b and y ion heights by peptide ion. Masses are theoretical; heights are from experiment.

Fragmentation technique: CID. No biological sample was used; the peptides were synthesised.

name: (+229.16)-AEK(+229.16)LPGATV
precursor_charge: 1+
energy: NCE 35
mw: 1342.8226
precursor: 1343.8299
peaks:
  - {mz: 430.250, intensity: 2, ann: "b2"}
  - {mz: 787.508, intensity: 63, ann: "b3"}
  - {mz: 900.592, intensity: 100, ann: "b4"}
  - {mz: 914.587, intensity: 9, ann: "y7"}
  - {mz: 997.645, intensity: 3, ann: "b5"}
  - {mz: 1043.630, intensity: 7, ann: "y8"}
  - {mz: 1054.666, intensity: 7, ann: "b6"}
  - {mz: 1125.703, intensity: 27, ann: "b7"}
  - {mz: 1226.751, intensity: 14, ann: "b8"}

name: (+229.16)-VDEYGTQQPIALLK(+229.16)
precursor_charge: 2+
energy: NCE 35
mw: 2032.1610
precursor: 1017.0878
peaks:
  - {mz: 329.239, intensity: 5, ann: "b1"}
  - {mz: 376.276, intensity: 28, ann: "y1"}
  - {mz: 444.266, intensity: 43, ann: "b2"}
  - {mz: 489.360, intensity: 26, ann: "y2"}
  - {mz: 573.308, intensity: 41, ann: "b3"}
  - {mz: 602.444, intensity: 25, ann: "y3"}
  - {mz: 673.481, intensity: 35, ann: "y4"}
  - {mz: 730.937, intensity: 2, ann: "y11²⁺"}
  - {mz: 736.371, intensity: 23, ann: "b4"}
  - {mz: 786.565, intensity: 5, ann: "y5"}
  - {mz: 793.393, intensity: 16, ann: "b5"}
  - {mz: 883.618, intensity: 100, ann: "y6"}
  - {mz: 894.441, intensity: 16, ann: "b6"}
  - {mz: 1022.499, intensity: 17, ann: "b7"}
  - {mz: 1139.735, intensity: 11, ann: "y8"}
  - {mz: 1150.558, intensity: 81, ann: "b8"}
  - {mz: 1240.783, intensity: 9, ann: "y9"}
  - {mz: 1247.611, intensity: 3, ann: "b9"}
  - {mz: 1297.804, intensity: 26, ann: "y10"}
  - {mz: 1360.695, intensity: 18, ann: "b10"}
  - {mz: 1431.732, intensity: 18, ann: "b11"}
  - {mz: 1460.867, intensity: 15, ann: "y11"}
  - {mz: 1544.816, intensity: 16, ann: "b12"}
  - {mz: 1589.910, intensity: 16, ann: "y12"}
  - {mz: 1657.900, intensity: 13, ann: "b13"}
  - {mz: 1704.937, intensity: 9, ann: "y13"}

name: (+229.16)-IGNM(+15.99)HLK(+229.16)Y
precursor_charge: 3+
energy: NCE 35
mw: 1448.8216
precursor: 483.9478
peaks:
  - {mz: 182.081, intensity: 9, ann: "y1"}
  - {mz: 343.254, intensity: 2, ann: "b1"}
  - {mz: 395.245, intensity: 20, ann: "y4²⁺"}
  - {mz: 400.276, intensity: 78, ann: "b2"}
  - {mz: 456.252, intensity: 44, ann: "b6²⁺"}
  - {mz: 468.762, intensity: 24, ann: "y5²⁺"}
  - {mz: 514.319, intensity: 17, ann: "b3"}
  - {mz: 539.339, intensity: 100, ann: "y2"}
  - {mz: 554.295, intensity: 2, ann: "y7²⁺"}
  - {mz: 634.881, intensity: 9, ann: "b7²⁺"}
  - {mz: 652.423, intensity: 44, ann: "y3"}
  - {mz: 661.354, intensity: 24, ann: "b4"}
  - {mz: 789.482, intensity: 6, ann: "y4"}
  - {mz: 798.413, intensity: 7, ann: "b5"}

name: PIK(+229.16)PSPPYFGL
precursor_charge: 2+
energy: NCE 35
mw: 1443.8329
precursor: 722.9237
peaks:
  - {mz: 336.192, intensity: 2, ann: "y3"}
  - {mz: 376.747, intensity: 1, ann: "b5²⁺"}
  - {mz: 425.273, intensity: 1, ann: "b6²⁺"}
  - {mz: 473.800, intensity: 3, ann: "b7²⁺"}
  - {mz: 499.255, intensity: 21, ann: "y4"}
  - {mz: 555.331, intensity: 25, ann: "b8²⁺"}
  - {mz: 568.402, intensity: 95, ann: "b3"}
  - {mz: 596.308, intensity: 9, ann: "y5"}
  - {mz: 617.855, intensity: 21, ann: "y9²⁺"}
  - {mz: 628.866, intensity: 100, ann: "b9²⁺"}
  - {mz: 657.376, intensity: 84, ann: "b10²⁺"}
  - {mz: 674.397, intensity: 3, ann: "y10²⁺"}
  - {mz: 693.361, intensity: 81, ann: "y6"}
  - {mz: 752.487, intensity: 39, ann: "b5"}
  - {mz: 780.393, intensity: 3, ann: "y7"}
  - {mz: 849.540, intensity: 5, ann: "b6"}
  - {mz: 877.445, intensity: 74, ann: "y8"}
  - {mz: 946.592, intensity: 1, ann: "b7"}
  - {mz: 1109.656, intensity: 7, ann: "b8"}
  - {mz: 1234.703, intensity: 5, ann: "y9"}

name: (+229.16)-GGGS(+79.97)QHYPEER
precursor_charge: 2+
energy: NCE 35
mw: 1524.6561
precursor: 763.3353
peaks:
  - {mz: 287.192, intensity: 7, ann: "b1"}
  - {mz: 304.162, intensity: 25, ann: "y2"}
  - {mz: 344.213, intensity: 6, ann: "b2"}
  - {mz: 347.164, intensity: 3, ann: "y5²⁺"}
  - {mz: 401.235, intensity: 9, ann: "b3"}
  - {mz: 415.693, intensity: 5, ann: "y6²⁺"}
  - {mz: 417.179, intensity: 2, ann: "b6²⁺"}
  - {mz: 433.204, intensity: 5, ann: "y3"}
  - {mz: 479.723, intensity: 30, ann: "y7²⁺"}
  - {mz: 498.711, intensity: 8, ann: "b7²⁺"}
  - {mz: 530.257, intensity: 100, ann: "y4"}
  - {mz: 547.237, intensity: 8, ann: "b8²⁺"}
  - {mz: 563.222, intensity: 14, ann: "y8²⁺"}
  - {mz: 568.233, intensity: 16, ann: "b4"}
  - {mz: 591.732, intensity: 21, ann: "y9²⁺"}
  - {mz: 611.758, intensity: 7, ann: "b9²⁺"}
  - {mz: 620.243, intensity: 11, ann: "y10²⁺"}
  - {mz: 676.279, intensity: 16, ann: "b10²⁺"}
  - {mz: 693.320, intensity: 58, ann: "y5"}
  - {mz: 696.292, intensity: 14, ann: "b5"}
  - {mz: 830.379, intensity: 12, ann: "y6"}
  - {mz: 833.350, intensity: 16, ann: "b6"}
  - {mz: 958.438, intensity: 31, ann: "y7"}
  - {mz: 996.414, intensity: 61, ann: "b7"}
  - {mz: 1093.467, intensity: 3, ann: "b8"}
  - {mz: 1125.436, intensity: 11, ann: "y8"}
  - {mz: 1222.509, intensity: 13, ann: "b9"}
  - {mz: 1239.479, intensity: 2, ann: "y10"}
  - {mz: 1351.552, intensity: 10, ann: "b10"}